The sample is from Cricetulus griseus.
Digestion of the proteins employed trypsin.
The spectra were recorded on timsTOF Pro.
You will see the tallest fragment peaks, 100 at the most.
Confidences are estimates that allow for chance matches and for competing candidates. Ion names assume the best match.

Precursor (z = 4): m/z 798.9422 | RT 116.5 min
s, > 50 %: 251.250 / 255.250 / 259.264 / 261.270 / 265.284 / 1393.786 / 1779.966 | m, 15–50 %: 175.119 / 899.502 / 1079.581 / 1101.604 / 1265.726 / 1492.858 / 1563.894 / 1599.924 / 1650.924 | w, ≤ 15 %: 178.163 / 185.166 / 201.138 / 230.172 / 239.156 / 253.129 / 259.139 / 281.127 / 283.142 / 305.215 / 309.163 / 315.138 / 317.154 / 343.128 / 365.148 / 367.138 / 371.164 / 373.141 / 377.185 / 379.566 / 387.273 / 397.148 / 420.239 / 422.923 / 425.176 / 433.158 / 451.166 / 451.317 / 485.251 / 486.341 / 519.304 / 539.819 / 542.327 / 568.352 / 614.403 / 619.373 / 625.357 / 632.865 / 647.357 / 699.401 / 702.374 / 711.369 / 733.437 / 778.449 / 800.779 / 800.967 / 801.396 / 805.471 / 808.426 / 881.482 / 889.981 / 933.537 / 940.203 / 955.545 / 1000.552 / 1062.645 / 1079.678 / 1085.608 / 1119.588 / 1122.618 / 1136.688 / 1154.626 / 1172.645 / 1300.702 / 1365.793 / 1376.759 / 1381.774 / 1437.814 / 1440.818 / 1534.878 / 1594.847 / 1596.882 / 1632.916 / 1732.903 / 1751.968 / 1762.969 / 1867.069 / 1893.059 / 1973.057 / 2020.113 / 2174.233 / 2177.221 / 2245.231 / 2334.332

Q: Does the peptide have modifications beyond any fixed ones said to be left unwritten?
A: Yes. Modification list: a TMTpro tag on the N-terminus and a TMTpro tag on K4.

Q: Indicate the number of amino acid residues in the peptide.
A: Its length is 24 residues.

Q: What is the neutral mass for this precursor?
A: The calculation (m/z − 1.00728) × 4 returns 3191.740 Da.

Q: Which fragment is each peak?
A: 175.12 [y1 +R] | 387.27 [y3 +LV] | 486.34 [y4 +V] | 614.40 [y5 +Q] | 899.50 [y8 +GNN] | 1000.55 [y9 +T] | 1101.60 [y10 +T] | 1172.65 [y11 +A] | 1300.70 [y12 +Q] | 420.24 [b1 +[+304.2071]-D] | 519.30 [b2 +V] | 647.36 [b3 +Q] | 1079.68 [b4 +K[+304.2071]] | 1136.69 [b5 +G] | 1265.73 [b6 +E] | 1393.79 [b7 +Q] | 1492.86 [b8 +V] | 1563.89 [b9 +A] | 1650.92 [b10 +S] | 1779.97 [b11 +E] | 1893.06 [b12 +I] | 1154.63 [y11-H2O] | 1062.65 [b4-NH3] | 1376.76 [b7-NH3] | 1632.92 [b10-H2O] | 1762.97 [b11-NH3] | 881.48 [b11-H2O++] | 619.37 [a3] | 1365.79 [a7] | 1751.97 [a11] | 1596.88 [precursor++] | 305.22 [cleaved tag]

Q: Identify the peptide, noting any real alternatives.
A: [+304.2071]-DVQK[+304.2071]GEQVASEIQATTGNNQVLVR [99%]

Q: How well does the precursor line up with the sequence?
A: The m/z should be 798.9422 in theory, so the error is 0.0 ppm.